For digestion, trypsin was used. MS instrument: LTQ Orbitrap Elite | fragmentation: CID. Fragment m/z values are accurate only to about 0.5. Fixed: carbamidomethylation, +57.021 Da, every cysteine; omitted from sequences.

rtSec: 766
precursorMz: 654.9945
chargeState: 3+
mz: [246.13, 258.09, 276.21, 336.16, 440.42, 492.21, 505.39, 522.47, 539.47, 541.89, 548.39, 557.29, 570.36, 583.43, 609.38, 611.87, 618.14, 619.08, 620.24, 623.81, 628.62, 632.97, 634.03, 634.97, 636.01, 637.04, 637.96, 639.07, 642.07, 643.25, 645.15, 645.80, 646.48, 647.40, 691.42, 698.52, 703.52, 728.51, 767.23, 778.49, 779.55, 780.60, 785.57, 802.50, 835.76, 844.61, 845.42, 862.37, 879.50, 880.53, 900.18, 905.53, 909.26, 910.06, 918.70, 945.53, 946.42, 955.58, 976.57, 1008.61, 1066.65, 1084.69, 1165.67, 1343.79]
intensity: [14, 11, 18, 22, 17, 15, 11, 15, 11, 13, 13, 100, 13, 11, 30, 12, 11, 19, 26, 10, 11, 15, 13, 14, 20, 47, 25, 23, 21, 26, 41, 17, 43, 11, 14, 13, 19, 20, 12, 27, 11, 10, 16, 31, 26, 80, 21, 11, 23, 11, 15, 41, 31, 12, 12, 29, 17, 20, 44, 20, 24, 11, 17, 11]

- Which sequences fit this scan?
  LREGNSAGK(+42.01)ETSAKSEEK
P(correct): 0.99
Other possibilities: nothing close

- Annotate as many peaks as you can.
  b16^2 = 844.61; b12^2 = 637.04; b17^2 = 909.26; y7 = 778.49; y8 = 879.50; b9 = 955.58; b7 = 728.51; y9 = 1008.61; y2 = 276.21; y8^2 = 440.42; b8 = 785.57; b17-H2O^2 = 900.18; y4 = 492.21; y6 = 691.42; b5 = 570.36; b13 = 1343.79; y7 isotope = 779.55; y8 isotope = 880.53; b10 = 1084.69

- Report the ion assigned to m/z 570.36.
  Ion b5 is the peak at m/z 570.36: the first 5 residues (LREGN), charge 1+.